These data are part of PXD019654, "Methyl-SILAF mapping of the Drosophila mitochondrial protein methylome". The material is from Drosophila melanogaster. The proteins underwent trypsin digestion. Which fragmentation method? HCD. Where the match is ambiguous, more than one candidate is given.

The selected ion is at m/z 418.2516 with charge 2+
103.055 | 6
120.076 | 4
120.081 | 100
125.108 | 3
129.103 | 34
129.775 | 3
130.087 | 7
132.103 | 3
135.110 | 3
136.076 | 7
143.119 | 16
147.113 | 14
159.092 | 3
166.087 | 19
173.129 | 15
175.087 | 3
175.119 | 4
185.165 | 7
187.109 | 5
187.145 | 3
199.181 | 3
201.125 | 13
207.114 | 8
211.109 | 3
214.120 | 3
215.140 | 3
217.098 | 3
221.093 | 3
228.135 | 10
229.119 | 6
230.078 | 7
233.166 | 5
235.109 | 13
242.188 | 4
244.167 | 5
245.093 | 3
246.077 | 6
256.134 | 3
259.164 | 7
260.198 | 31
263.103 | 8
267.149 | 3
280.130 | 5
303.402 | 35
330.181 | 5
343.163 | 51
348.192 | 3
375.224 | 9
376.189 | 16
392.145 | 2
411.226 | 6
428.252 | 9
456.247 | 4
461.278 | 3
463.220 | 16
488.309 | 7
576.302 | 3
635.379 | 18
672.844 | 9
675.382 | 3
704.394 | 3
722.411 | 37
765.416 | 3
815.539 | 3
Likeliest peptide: ISFLDIK, probability 0.99
Formula: C40H66N8O11
Calculated mass: 834.4851 Da
Precursor mass error: +4.2 ppm
Share of listed intensity explained: 56%
From protein: Probable cardiolipin synthase (CMP-forming) (CLS, Q8MZC4)
Organism: Drosophila melanogaster
Stretches of unproven order: none
Peak assignments: 147.113 = y1 +K, 260.198 = y2 +I, 375.224 = y3 +D, 488.309 = y4 +L, 635.379 = y5 +F, 722.411 = y6 +S, 201.125 = b2 +IS, 348.192 = b3 +F, 461.278 = b4 +L, 576.302 = b5 +D, 129.103 = y1-H2O, 130.087 = y1-NH3, 242.188 = y2-H2O, 704.394 = y6-H2O, 330.181 = b3-H2O, 173.129 = a2, 207.114 = int SF-CO, 217.098 = int SF-H2O, 229.119 = int LD, 235.109 = int SF, 376.189 = int FLD, 463.220 = int SFLD, 120.081 = F immonium